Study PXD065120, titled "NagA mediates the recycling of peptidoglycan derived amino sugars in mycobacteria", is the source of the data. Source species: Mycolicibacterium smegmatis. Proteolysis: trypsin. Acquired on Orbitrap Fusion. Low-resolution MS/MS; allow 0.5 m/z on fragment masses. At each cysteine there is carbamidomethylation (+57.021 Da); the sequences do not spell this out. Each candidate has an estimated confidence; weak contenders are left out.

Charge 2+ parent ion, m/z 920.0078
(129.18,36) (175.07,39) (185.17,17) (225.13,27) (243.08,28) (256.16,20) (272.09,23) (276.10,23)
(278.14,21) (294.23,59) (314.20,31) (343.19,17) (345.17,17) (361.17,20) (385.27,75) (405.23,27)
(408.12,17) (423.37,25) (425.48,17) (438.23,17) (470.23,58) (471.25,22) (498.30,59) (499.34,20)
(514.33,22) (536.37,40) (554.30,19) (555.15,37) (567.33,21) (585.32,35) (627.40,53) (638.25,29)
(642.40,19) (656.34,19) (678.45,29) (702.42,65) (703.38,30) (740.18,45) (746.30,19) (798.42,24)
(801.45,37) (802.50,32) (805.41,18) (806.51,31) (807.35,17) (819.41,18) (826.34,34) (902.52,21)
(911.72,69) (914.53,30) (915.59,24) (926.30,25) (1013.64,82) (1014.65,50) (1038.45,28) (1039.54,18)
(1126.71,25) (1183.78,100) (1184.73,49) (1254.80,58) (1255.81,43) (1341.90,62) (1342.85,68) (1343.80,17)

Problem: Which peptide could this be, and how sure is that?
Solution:
1) TTSAHSAGIVIVGGGLAATR, 99%

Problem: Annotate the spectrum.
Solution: 1183.78 [y13], 1013.64 [y11], 702.42 [y8], 1341.90 [y15], 498.30 [b5], 1254.80 [y14], 470.23 [a5], 1014.65 [y11 M+1], 1184.73 [y13 M+1], 740.18 [y16++], 1255.81 [y14 M+1], 175.07 [y1 or a2], 801.45 [y9], 585.32 [b6], 826.34 [b9], 703.38 [y8 M+1], 914.53 [y10], 638.25 [b7-H2O], 1038.45 [b11], 1126.71 [y12], 798.42 [a9], 272.09 [b3-H2O], 276.10 [y2], 514.33 [y5-NH3], 567.33 [b6-H2O], 361.17 [b4], 499.34 [b5 M+1], 656.34 [b7], 1039.54 [b11 M+1], 185.17 [b2-H2O], 343.19 [b4-H2O]

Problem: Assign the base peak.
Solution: The peak at m/z 1183.78 comes from y13, that is, the last 13 residues (GIVIVGGGLAATR), charge 1+.